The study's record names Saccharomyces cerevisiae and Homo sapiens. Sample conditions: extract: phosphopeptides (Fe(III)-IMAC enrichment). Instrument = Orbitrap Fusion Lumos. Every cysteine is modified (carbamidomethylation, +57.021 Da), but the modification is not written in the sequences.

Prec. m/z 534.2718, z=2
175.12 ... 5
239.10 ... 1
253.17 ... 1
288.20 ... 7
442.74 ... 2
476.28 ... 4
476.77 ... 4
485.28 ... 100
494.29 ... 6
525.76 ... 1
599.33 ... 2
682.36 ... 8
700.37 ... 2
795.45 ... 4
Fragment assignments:
y1 175.12
b2-NH3 253.17
y2 288.20
b4 485.28
prec-NH3²⁺ 525.76
b5 599.33
b6-H3PO4 682.36
y6-H3PO4 700.37
b7-H3PO4 795.45
Call: LRTNNT[+79.9663]IR
Confidence in the match: 0.85
Other candidates: LRT[+79.9663]NNTIR [0.10]
The doubt is over which residue is modified.
Modifications: phosphorylation on T6
Order not shown by the fragments: L1-N4